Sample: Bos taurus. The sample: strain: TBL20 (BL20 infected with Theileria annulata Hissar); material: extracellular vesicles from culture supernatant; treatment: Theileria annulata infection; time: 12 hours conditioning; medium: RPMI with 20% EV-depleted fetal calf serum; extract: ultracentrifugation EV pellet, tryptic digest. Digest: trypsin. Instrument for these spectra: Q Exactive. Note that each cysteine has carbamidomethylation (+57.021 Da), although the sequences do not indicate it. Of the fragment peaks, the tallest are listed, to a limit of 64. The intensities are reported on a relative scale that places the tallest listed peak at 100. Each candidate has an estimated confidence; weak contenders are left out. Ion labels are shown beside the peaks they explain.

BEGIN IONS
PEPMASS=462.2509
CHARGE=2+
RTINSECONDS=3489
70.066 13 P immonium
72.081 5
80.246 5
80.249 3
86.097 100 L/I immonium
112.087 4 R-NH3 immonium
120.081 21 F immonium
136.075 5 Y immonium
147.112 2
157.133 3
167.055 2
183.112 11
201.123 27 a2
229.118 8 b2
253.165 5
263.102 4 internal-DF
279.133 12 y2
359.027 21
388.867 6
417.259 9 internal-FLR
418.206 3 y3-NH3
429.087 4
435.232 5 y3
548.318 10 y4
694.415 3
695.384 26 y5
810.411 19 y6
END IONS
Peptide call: LDFLRPY
Confidence: 99%
Also possible: nothing close
Elemental formula: C45H66N10O11 | Calculated monoisotopic mass: 922.4913 Da | Intensity explained: 79% | Cleavages seen: 5 of 6 | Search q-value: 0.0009 | Organism: Bos taurus | Precursor neutral mass: 922.487 Da | Peptide ends: one end was not made by the enzyme | Order not fixed by the main ion series: P6-Y7